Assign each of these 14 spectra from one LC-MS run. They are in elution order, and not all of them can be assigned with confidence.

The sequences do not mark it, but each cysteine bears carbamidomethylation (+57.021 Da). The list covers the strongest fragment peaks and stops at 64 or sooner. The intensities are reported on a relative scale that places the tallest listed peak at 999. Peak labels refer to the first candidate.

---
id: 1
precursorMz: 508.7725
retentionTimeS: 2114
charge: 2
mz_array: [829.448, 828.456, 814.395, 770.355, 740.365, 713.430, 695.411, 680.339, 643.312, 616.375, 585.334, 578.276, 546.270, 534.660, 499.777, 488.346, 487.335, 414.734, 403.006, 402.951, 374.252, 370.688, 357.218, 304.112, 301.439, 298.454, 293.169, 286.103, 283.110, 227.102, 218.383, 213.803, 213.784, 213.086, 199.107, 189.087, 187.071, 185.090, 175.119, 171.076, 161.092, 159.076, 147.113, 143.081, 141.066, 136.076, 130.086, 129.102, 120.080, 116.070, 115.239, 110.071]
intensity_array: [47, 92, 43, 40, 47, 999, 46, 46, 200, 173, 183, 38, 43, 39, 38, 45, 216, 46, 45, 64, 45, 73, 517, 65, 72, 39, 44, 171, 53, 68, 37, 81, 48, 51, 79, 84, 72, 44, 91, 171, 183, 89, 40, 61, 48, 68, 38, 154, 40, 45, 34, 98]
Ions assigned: 147.113 [y1], 374.252 [y3], 487.335 [y4], 616.375 [y5], 713.430 [y6], 357.218 [y6²⁺], 828.456 [y7], 414.734 [y7²⁺], 189.087 [b2], 304.112 [b3], 129.102 [y1-H2O], 130.086 [y1-NH3], 695.411 [y6-H2O], 171.076 [b2-H2O], 286.103 [b3-H2O], 161.092 [a2], 185.090 [int(DP-CO)], 199.107 [int(PE-CO)], 213.086 [int(DP)], 227.102 [int(PE)]
Sequence: TSDPELARK
Estimated confidence: 99%
Other possibilities: nothing close
Elemental formula: C42H73N13O16 | Calculated mass: 1015.5298 Da | Bonds covered: 6 of 8 | Precursor neutral mass: 1015.530 Da

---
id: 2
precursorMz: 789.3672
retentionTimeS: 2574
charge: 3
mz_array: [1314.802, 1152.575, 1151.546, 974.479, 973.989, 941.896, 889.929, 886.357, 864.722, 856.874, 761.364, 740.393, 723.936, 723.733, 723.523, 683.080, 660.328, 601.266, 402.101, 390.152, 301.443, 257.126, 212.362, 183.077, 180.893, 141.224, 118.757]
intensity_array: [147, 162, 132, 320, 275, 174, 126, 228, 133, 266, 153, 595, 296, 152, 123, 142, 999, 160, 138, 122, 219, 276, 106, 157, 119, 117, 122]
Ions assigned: 740.393 [y7], 1151.546 [y12], 889.929 [y20²⁺], 973.989 [y22²⁺], 660.328 [y14-NH3²⁺], 183.077 [b2-H2O]
Sequence: EAGCPAGAEGGAGKGPEGAPPAQEAK as its M+2 isotope
Estimated confidence: 60%
Other possibilities: something unlisted (40%)
Precursor neutral mass: 2365.080 Da (M+2 peak)

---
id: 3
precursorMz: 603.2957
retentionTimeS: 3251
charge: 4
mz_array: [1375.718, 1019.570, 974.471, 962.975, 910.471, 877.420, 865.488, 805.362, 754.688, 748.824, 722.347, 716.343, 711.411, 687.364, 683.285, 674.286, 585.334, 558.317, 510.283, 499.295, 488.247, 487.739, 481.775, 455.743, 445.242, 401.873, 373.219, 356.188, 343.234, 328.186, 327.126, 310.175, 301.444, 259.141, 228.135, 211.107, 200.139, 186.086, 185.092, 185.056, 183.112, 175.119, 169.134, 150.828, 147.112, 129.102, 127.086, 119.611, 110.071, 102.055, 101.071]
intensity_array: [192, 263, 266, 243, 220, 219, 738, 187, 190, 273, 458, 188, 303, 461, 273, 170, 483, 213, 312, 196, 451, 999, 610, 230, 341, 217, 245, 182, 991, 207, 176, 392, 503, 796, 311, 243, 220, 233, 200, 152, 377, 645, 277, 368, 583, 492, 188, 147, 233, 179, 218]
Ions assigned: 147.112 [y1], 343.234 [y3], 558.317 [y5], 687.364 [y6], 962.975 [y17²⁺], 228.135 [b2], 356.188 [b3], 805.362 [b14²⁺], 129.102 [y1-H2O], 211.107 [b2-NH3], 200.139 [a2], 101.071 [imm Q], 102.055 [imm E], 110.071 [imm H]
Sequence: LNQETAIRDDHDSNIESQPVK as its M+1 isotope
Estimated confidence: 90%
Other possibilities: nothing close
Elemental formula: C99H161N31O39 | Calculated mass: 2408.1568 Da | Bonds covered: 8 of 20 | Precursor neutral mass: 2409.154 Da (M+1 peak)

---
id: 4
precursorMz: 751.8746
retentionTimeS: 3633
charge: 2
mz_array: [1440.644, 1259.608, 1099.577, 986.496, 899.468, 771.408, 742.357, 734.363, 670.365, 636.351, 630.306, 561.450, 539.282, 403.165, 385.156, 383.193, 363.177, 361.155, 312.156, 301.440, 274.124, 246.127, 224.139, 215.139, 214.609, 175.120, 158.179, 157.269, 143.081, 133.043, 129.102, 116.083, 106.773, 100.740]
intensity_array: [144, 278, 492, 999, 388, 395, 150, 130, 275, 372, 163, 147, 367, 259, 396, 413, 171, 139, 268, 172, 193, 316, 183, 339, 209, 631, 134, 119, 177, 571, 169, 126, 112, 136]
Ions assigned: 175.120 [y1], 670.365 [y6], 771.408 [y7], 899.468 [y8], 986.496 [y9], 1099.577 [y10], 1259.608 [y11], 630.306 [y11²⁺], 403.165 [b3], 385.156 [b3-H2O], 215.139 [a2], 742.357 [precursor-H2O²⁺], 361.155 [int(CLS)], 133.043 [imm C(cam)]
Sequence: ELCLSQTSHASLR as its M+1 isotope
Estimated confidence: 99%
Other possibilities: nothing close
Elemental formula: C61H104N20O22S | Calculated mass: 1500.7355 Da | Bonds covered: 7 of 12 | Taxon: Sus scrofa | Precursor neutral mass: 1501.735 Da (M+1 peak)

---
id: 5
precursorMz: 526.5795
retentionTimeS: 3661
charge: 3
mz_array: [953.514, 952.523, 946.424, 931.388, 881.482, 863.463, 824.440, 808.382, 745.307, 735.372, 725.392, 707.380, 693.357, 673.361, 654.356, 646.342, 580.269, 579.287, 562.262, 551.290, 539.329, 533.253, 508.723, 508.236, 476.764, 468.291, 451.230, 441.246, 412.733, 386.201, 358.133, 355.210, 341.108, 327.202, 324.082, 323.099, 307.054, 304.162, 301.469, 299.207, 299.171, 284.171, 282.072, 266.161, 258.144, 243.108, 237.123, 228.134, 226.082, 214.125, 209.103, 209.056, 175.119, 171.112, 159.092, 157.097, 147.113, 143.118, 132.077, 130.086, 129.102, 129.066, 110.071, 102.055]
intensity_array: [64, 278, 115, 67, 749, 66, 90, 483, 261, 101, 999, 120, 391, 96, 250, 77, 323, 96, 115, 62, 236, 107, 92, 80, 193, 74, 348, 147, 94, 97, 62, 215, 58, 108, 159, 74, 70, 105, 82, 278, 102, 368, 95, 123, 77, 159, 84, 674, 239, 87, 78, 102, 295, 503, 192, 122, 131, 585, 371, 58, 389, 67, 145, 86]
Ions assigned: 147.113 [y1], 533.253 [y4], 646.342 [y5], 129.066 [b2], 745.307 [b7], 931.388 [b8], 129.102 [y1-H2O], 130.086 [y1-NH3], 258.144 [y2-NH3], 386.201 [y3-H2O], 580.269 [y9-H2O²⁺], 226.082 [b3-H2O], 102.055 [imm E], 159.092 [imm W]
Sequence: AGDRESEWLEEQK as its M+1 isotope
Estimated confidence: 85%
Other possibilities: something unlisted (15%)
Elemental formula: C66H101N19O26 | Calculated mass: 1575.7165 Da | Bonds covered: 5 of 12 | Taxon: Sus scrofa | Precursor neutral mass: 1576.717 Da (M+1 peak)

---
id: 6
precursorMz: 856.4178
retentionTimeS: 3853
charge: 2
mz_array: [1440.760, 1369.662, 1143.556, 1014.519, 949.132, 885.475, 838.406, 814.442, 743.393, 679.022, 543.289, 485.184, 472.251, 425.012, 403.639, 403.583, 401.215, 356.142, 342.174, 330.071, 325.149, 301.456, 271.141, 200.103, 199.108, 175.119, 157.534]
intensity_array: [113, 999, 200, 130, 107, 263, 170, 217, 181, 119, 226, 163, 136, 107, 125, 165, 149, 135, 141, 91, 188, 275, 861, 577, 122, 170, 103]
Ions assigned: 175.119 [y1], 401.215 [y3], 472.251 [y4], 543.289 [y5], 814.442 [y8], 885.475 [y9], 1014.519 [y10], 1143.556 [y11], 1369.662 [y13], 200.103 [b2], 271.141 [b3], 342.174 [b4], 325.149 [b4-NH3], 356.142 [int(PEE)], 485.184 [int(PEEE)]
Sequence: AQAAPEEEAATVAAPER as its M+1 isotope
Estimated confidence: 99%
Other possibilities: nothing close
Elemental formula: C71H115N21O28 | Calculated mass: 1709.8220 Da | Bonds covered: 11 of 16 | Precursor neutral mass: 1710.821 Da (M+1 peak)

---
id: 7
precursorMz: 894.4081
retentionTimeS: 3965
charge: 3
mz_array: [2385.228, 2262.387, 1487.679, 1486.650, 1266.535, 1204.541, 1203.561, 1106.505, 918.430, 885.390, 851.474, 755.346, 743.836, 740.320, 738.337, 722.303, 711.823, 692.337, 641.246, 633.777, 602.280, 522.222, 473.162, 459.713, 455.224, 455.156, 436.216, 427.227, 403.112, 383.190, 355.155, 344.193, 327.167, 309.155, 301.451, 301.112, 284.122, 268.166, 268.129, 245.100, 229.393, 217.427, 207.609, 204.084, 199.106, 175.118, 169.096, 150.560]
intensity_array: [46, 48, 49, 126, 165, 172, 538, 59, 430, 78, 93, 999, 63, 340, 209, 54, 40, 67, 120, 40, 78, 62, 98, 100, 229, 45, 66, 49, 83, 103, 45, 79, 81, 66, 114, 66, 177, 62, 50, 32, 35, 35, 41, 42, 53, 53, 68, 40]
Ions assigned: 175.118 [y1], 436.216 [y4], 692.337 [y6], 918.430 [y8], 459.713 [y8²⁺], 1106.505 [y10], 1203.561 [y11], 602.280 [y11²⁺], 1486.650 [y14], 743.836 [y14²⁺], 301.112 [b3], 473.162 [b5], 641.246 [b7], 740.320 [b8], 455.156 [b5-H2O], 722.303 [b8-H2O], 268.166 [int(PAV)], 284.122 [int(DPA)], 309.155 [int(PTQ-H2O)], 327.167 [int(PTQ)], 383.190 [int(DPAV)], 455.224 [int(PTQQ)]
Sequence: DGQGDPAVPTQQPADPSTPEQQSSSR as its M+1 isotope
Estimated confidence: 90%
Other possibilities: nothing close
Elemental formula: C108H170N34O46 | Calculated mass: 2679.2008 Da | Bonds covered: 11 of 25 | Precursor neutral mass: 2680.202 Da (M+1 peak)

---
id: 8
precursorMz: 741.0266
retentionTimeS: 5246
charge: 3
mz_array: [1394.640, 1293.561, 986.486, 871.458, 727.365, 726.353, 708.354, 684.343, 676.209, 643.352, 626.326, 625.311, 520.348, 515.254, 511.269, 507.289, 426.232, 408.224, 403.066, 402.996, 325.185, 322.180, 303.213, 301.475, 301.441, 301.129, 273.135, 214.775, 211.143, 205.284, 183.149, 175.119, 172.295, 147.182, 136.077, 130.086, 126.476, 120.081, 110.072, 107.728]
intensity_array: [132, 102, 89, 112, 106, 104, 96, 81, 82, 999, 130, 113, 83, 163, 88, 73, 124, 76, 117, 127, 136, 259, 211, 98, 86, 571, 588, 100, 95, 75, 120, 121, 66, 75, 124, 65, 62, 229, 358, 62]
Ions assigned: 303.213 [y2], 643.352 [y5], 322.180 [y5²⁺], 871.458 [y7], 986.486 [y8], 1394.640 [y11], 301.129 [b2], 511.269 [b4], 625.311 [b5], 726.353 [b6], 130.086 [y1-NH3], 626.326 [y5-NH3], 708.354 [b6-H2O], 273.135 [a2], 183.149 [int(PL-CO)], 211.143 [int(PL)], 325.185 [int(PLN)], 426.232 [int(PLNT)], 110.072 [imm H], 120.081 [imm F], 136.077 [imm Y]
Sequence: HYPLNTVTFCDLDPQDRK as its M+2 isotope
Estimated confidence: 99%
Other possibilities: nothing close
Elemental formula: C97H147N27O31S | Calculated mass: 2218.0477 Da | Bonds covered: 9 of 17 | Precursor neutral mass: 2220.058 Da (M+2 peak)

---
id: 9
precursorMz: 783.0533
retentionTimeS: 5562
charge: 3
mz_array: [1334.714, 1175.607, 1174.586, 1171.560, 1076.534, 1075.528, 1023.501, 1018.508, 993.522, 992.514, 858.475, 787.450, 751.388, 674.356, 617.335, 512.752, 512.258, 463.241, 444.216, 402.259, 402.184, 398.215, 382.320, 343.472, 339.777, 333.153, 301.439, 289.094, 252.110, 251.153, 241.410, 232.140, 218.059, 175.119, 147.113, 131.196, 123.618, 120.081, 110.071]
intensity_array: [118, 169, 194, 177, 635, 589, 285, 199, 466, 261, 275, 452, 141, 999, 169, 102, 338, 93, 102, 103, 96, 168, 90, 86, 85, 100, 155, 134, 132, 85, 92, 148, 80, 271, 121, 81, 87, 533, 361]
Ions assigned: 175.119 [y1], 617.335 [y5], 674.356 [y6], 787.450 [y7], 858.475 [y8], 1018.508 [y9], 1075.528 [y10], 1174.586 [y11], 398.215 [b3], 512.258 [b4], 751.388 [b7], 512.752 [b10²⁺], 1171.560 [b11], 218.059 [int(GC)], 252.110 [int(HN)], 289.094 [int(GCA)], 110.071 [imm H], 120.081 [imm F], 1076.534 [y10 isotope]
Sequence: FLHNPAASQ[Deamidated]GFVGCALGSNIQR as its M+2 isotope
Estimated confidence: 70%
Other possibilities: FLHNPAASQGFVGCALGSNIQR as its M+3 isotope (15%)
Either deamidation, or the instrument picked a heavier isotope.
Precursor neutral mass: 2346.138 Da (M+2 peak)

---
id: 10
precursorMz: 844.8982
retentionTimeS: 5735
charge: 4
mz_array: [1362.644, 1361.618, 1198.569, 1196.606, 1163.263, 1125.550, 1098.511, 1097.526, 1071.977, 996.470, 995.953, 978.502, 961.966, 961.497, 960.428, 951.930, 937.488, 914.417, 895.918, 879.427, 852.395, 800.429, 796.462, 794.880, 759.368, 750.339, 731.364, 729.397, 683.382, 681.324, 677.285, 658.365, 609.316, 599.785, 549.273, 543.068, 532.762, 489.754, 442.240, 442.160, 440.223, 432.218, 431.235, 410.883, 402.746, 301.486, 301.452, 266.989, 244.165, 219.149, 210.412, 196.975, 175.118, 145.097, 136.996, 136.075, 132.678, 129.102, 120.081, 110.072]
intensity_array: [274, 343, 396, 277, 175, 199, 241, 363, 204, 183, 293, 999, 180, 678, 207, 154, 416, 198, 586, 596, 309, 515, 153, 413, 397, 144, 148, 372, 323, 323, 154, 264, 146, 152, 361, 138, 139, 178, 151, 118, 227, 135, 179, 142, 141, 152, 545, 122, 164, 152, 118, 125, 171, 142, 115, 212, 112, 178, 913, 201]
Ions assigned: 175.118 [y1], 431.235 [y4], 658.365 [y6], 729.397 [y7], 800.429 [y8], 937.488 [y9], 1097.526 [y10], 549.273 [y10²⁺], 1198.569 [y11], 599.785 [y11²⁺], 1361.618 [y12], 681.324 [y12²⁺], 759.368 [y14²⁺], 794.880 [y15²⁺], 852.395 [y16²⁺], 895.918 [y17²⁺], 960.428 [y18²⁺], 995.953 [y19²⁺], 879.427 [b8], 440.223 [b8²⁺], 978.502 [b9], 489.754 [b9²⁺], 1125.550 [b10], 1196.606 [b11], 951.930 [y18-NH3²⁺], 110.072 [imm H], 120.081 [imm F], 136.075 [imm Y]
Sequence: VSQQGHELVFASTAESDAGVYTCHAANLAGQR as its M+2 isotope
Estimated confidence: 99%
Other possibilities: nothing close
Elemental formula: C142H220N44O50S | Calculated mass: 3373.5746 Da | Bonds covered: 19 of 31 | Precursor neutral mass: 3375.564 Da (M+2 peak)

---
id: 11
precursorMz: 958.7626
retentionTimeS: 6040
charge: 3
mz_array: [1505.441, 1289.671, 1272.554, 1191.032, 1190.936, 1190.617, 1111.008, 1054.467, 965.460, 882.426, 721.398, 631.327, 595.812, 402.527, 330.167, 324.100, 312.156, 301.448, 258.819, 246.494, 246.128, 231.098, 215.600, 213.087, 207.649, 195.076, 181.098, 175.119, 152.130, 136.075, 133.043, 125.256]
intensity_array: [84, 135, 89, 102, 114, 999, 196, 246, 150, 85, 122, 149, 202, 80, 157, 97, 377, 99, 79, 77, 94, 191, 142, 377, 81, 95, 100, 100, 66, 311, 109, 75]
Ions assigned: 175.119 [y1], 721.398 [y6], 965.460 [y8], 1190.617 [y10], 595.812 [y10²⁺], 1289.671 [y11], 882.426 [y15²⁺], 1054.467 [y18²⁺], 1111.008 [y19²⁺], 1191.032 [y20²⁺], 1272.554 [y21²⁺], 231.098 [b2], 330.167 [b3], 213.087 [b2-H2O], 312.156 [b3-H2O], 324.100 [int(YC)], 133.043 [imm C(cam)], 136.075 [imm Y]
Sequence: ETVYCLNDDDETEVPKEDTIQGFR as its M+1 isotope
Estimated confidence: 90%
Other possibilities: nothing close
Elemental formula: C121H185N31O48S | Calculated mass: 2872.2709 Da | Bonds covered: 11 of 23 | Precursor neutral mass: 2873.266 Da (M+1 peak)

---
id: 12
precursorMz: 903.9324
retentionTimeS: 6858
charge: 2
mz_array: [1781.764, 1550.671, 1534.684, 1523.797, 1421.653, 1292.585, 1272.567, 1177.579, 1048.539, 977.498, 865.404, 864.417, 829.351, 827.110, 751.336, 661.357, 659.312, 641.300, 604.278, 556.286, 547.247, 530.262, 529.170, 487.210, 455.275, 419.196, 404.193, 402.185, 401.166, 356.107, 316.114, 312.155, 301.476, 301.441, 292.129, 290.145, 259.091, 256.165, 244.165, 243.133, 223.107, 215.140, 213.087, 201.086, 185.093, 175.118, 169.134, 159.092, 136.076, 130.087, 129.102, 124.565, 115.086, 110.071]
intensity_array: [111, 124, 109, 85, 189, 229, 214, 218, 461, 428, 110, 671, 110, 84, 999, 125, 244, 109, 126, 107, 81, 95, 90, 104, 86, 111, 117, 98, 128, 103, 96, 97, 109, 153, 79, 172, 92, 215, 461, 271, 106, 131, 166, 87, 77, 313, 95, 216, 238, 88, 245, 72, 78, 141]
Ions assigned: 175.118 [y1], 290.145 [y2], 547.247 [y4], 751.336 [y6], 864.417 [y7], 977.498 [y8], 1048.539 [y9], 1177.579 [y10], 1421.653 [y12], 1550.671 [y13], 256.165 [b3], 829.351 [b8], 115.086 [a2], 201.086 [int(EA)], 215.140 [int(IE-CO)], 243.133 [int(IE)], 259.091 [int(EE)], 316.114 [int(DEA)]
Sequence: AAIEEDEALLGFQEDR as its M+1 isotope
Estimated confidence: 99%
Other possibilities: nothing close
Elemental formula: C77H120N20O30 | Calculated mass: 1804.8479 Da | Bonds covered: 10 of 15 | Precursor neutral mass: 1805.850 Da (M+1 peak)

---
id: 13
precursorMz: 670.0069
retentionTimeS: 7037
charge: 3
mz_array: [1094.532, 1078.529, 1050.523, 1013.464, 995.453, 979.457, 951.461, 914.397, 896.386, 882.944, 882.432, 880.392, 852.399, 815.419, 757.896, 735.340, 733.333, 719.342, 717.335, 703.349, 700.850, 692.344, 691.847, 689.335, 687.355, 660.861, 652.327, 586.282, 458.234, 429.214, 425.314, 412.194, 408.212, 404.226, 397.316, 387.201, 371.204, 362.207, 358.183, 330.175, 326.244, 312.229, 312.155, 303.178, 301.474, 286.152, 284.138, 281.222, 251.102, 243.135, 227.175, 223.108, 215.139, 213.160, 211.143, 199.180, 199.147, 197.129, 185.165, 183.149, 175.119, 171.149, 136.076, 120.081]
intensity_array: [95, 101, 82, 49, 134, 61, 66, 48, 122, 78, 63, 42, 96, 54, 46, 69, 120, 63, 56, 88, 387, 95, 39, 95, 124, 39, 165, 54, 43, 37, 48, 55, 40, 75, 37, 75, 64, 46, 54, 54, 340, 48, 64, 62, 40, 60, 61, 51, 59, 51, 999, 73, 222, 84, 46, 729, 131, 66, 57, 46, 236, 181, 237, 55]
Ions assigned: 175.119 [y1], 815.419 [y6], 408.212 [y6²⁺], 652.327 [y10²⁺], 700.850 [y11²⁺], 882.432 [y14²⁺], 243.135 [b2], 691.847 [y11-H2O²⁺], 692.344 [y11-NH3²⁺], 312.155 [b3-H2O], 215.139 [a2], 136.076 [imm Y]
Sequence: ELSYLPPLYDYSAYRR as its M+2 isotope
Estimated confidence: 80%
Other possibilities: something unlisted (20%)
Precursor neutral mass: 2006.999 Da (M+2 peak)

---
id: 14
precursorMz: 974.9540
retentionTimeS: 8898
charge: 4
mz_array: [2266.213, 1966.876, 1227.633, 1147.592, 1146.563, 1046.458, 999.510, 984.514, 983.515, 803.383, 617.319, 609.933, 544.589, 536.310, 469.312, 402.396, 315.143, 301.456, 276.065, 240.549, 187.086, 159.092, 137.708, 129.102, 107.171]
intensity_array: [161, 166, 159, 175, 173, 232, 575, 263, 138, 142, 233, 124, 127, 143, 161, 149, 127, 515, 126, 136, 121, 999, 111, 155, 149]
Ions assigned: 617.319 [y5], 803.383 [y6], 999.510 [y8], 1227.633 [y10], 315.143 [b3], 276.065 [int(DC)], 159.092 [imm W]
Sequence: GAWPSTLLSVQHVIDCGNAGSCEGGDDLPVWAYAHR as its M+1 isotope
Estimated confidence: 55%
Other possibilities: something unlisted (45%)
Precursor neutral mass: 3895.787 Da (M+1 peak)

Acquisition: Source organism: Sus scrofa domesticus. Digest: trypsin. Spectra were recorded on Q Exactive HF using HCD fragmentation.